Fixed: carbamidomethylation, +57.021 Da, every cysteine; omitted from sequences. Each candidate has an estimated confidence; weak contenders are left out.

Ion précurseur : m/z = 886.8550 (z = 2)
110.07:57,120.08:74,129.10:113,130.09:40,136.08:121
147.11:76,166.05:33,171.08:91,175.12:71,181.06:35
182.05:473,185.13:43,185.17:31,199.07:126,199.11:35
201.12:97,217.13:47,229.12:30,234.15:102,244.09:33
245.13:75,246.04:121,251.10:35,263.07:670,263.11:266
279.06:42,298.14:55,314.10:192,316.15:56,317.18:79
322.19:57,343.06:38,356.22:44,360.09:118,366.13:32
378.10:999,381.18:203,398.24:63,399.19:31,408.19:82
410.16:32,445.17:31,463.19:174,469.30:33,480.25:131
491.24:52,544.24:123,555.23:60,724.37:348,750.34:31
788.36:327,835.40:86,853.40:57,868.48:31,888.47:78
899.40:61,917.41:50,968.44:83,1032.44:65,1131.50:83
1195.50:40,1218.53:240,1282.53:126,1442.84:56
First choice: DM(ox)DISYDEPFYM(ox)SK (almost certain)
Theoretical neutral mass: 1771.6957 Da
Intensity explained: 73%
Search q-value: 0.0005
Observed mass: 1771.695 Da
Order not shown by the fragments: D1-M2, P9-F10
Peak assignments: {"immonium F": 120.08, "y1-H2O": 129.10, "y1-NH3": 130.09, "immonium Y": 136.08, "y1": 147.11, "b2-CH4SO": 199.07, "int. IS": 201.12, "int. PF-CO": 217.13, "int. DI": 229.12, "y2": 234.15, "int. PF": 245.13, "int. SY": 251.10, "b2": 263.07, "int. DIS-H2O": 298.14, "b3-CH4SO": 314.10, "int. DIS": 316.15, "y3-CH4SO": 317.18, "b3-H2O": 360.09, "int. SYD": 366.13, "b3": 378.10, "y3": 381.18, "int. PFY": 408.19, "int. M(ox)DIS": 463.19, "y4-CH4SO": 480.25, "y4": 544.24, "int. PFYM(ox)": 555.23, "y6-CH4SO": 724.37, "y6": 788.36, "y7-CH4SO": 853.40, "y7-H2O": 899.40, "y7": 917.41, "y8-CH4SO": 968.44, "y8": 1032.44, "y9-CH4SO": 1131.50, "y9": 1195.50, "y10-CH4SO": 1218.53, "y10": 1282.53}

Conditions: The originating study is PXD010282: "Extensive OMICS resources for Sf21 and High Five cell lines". The study's record names Spodoptera frugiperda and Trichoplusia ni. Protein cleavage by trypsin. These are deconvoluted peaks, so an ion of higher charge, the precursor included, can appear at its 1+ m/z.